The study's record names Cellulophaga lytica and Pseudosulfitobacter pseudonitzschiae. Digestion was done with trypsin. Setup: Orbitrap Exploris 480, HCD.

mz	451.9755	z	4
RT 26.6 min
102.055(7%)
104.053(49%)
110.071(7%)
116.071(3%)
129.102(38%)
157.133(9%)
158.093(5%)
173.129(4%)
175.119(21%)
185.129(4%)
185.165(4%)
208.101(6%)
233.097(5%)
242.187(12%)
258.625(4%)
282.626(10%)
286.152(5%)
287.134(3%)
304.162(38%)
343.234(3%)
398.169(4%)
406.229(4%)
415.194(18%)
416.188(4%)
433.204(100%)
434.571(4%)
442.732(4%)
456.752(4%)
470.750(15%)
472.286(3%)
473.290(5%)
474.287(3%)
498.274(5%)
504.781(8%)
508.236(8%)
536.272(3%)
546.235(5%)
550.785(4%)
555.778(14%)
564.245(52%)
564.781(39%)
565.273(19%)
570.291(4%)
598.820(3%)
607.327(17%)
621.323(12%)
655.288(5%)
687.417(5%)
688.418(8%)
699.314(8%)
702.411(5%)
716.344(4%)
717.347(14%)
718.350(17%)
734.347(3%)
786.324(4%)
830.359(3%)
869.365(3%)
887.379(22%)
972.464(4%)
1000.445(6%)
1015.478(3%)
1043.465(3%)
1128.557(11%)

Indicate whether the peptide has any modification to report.
Nope.

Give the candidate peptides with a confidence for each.
LKTMLSHEMGLMEER (prob. 0.98)

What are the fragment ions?
Imm-E = 102.055 | Imm-M = 104.053 | Imm-H = 110.071 | y1-NH3 = 158.093 | y1 = 175.119 | y3-H2O 2+ = 208.101 | int. TM = 233.097 | b2 = 242.187 | y4 2+ = 282.626 | y2-H2O = 286.152 | y2-NH3 = 287.134 | y2 = 304.162 | b3 = 343.234 | b7 2+ = 406.229 | y3-H2O = 415.194 | y3 = 433.204 | b8 2+ = 470.750 | b9 2+ = 536.272 | y4-H2O = 546.235 | b10-H2O 2+ = 555.778 | y4 = 564.245 | b10 2+ = 564.781 | b11 2+ = 621.323 | y6-H2O = 716.344 | y6 = 734.347 | b10 = 1128.557

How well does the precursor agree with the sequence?
By calculation the m/z is 451.9743, which means an error of +2.6 ppm.